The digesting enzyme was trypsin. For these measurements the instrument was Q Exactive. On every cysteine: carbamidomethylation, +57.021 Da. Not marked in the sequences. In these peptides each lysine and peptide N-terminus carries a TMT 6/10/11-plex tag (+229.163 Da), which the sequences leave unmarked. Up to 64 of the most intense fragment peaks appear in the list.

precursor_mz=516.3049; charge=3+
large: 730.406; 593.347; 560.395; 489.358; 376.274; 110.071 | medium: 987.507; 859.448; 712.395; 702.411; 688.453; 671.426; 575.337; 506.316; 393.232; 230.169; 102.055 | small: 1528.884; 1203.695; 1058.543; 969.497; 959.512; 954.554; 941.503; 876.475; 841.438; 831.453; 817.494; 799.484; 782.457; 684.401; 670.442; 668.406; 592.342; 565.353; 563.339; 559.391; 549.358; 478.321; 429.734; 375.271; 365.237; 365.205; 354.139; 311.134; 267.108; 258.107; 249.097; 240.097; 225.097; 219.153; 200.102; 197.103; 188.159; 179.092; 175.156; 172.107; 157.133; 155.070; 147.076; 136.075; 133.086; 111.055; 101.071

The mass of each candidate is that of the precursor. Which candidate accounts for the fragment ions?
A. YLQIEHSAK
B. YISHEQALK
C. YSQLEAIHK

Option: B; peptide: YISHEQALK. Totals of matched b and y ions: 3 for A, 13 for B and 2 for C.

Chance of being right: 99%
Peaks accounted for: 110.071: Imm-H; 593.347: b3; 376.274: y1; 730.406: b4; 560.395: y3; 489.358: y2; 702.411: a4; 859.448: b5; 230.169: whole tag; 506.316: b2; 987.507: b6; 712.395: b4-H2O; 688.453: y4; 393.232: b1; 575.337: b3-H2O; 671.426: y4-NH3; 102.055: Imm-E; 831.453: a5; 817.494: y5; 240.097: internal-EQ-H2O; 670.442: y4-H2O; 1058.543: b7; 101.071: Imm-Q; 478.321: a2; 959.512: a6; 565.353: a3; 365.237: a1; 225.097: internal-SH; 197.103: internal-SH-CO; 799.484: y5-H2O; 258.107: internal-EQ; 267.108: internal-HE; 954.554: y6; 969.497: b6-H2O; 841.438: b5-H2O; 249.097: internal-HE-H2O; 136.075: Imm-Y; 354.139: internal-SHE; 172.107: internal-QA-CO; 200.102: internal-QA